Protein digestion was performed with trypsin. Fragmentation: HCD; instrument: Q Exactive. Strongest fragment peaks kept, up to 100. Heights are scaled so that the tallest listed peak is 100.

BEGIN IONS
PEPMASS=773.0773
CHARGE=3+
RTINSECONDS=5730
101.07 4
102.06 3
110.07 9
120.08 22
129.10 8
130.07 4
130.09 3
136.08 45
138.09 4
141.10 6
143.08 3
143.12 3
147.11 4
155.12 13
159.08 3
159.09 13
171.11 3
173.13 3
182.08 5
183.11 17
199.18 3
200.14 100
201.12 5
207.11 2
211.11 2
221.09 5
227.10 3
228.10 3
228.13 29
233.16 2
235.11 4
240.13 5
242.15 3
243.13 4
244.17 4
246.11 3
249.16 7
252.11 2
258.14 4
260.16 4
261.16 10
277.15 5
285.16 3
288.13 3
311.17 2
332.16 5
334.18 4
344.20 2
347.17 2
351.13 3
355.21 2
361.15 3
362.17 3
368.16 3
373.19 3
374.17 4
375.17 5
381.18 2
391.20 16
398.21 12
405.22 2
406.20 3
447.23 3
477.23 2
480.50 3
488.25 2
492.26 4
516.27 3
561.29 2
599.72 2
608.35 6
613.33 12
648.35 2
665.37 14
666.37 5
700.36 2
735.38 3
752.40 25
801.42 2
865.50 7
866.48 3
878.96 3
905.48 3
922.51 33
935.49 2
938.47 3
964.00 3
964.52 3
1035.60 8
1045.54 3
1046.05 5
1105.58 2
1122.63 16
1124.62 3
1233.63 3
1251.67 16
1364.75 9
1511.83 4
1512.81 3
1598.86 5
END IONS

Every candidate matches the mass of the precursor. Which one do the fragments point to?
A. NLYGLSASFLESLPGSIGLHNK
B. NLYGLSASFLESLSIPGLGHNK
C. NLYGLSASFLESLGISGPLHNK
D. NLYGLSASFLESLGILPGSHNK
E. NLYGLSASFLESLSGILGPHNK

Selected: C, NLYGLSASFLESLGISGPLHNK. Totals of matched b and y ions: 15 for A, 15 for B, 19 for C, 17 for D and 16 for E.

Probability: 99%
Peak assignments:
147.11  y1
261.16  y2
398.21  y3
608.35  y5
665.37  y6
752.40  y7
865.50  y8
922.51  y9
1035.60  y10
1122.63  y11
1251.67  y12
1364.75  y13
1511.83  y14
1598.86  y15
878.96  y17^2
964.00  y19^2
1045.54  y20^2
228.13  b2
391.20  b3
129.10  y1-H2O
130.09  y1-NH3
381.18  y3-NH3
648.35  y6-NH3
735.38  y7-NH3
905.48  y9-NH3
211.11  b2-NH3
373.19  b3-H2O
374.17  b3-NH3
200.14  a2
143.12  int. GL-CO
159.08  int. SA
171.11  int. GL
173.13  int. LS-CO
183.11  int. LS-H2O
201.12  int. LS
207.11  int. SF-CO
221.09  int. YG
228.10  int. SAS-H2O
235.11  int. SF
240.13  int. GLS-H2O
243.13  int. LE
246.11  int. SAS
249.16  int. LY-CO
252.11  int. HN
258.14  int. GLS
277.15  int. LY
334.18  int. LYG
477.23  int. SFLE
102.06  imm. E
110.07  imm. H
120.08  imm. F
136.08  imm. Y
1046.05  y20^2 isotope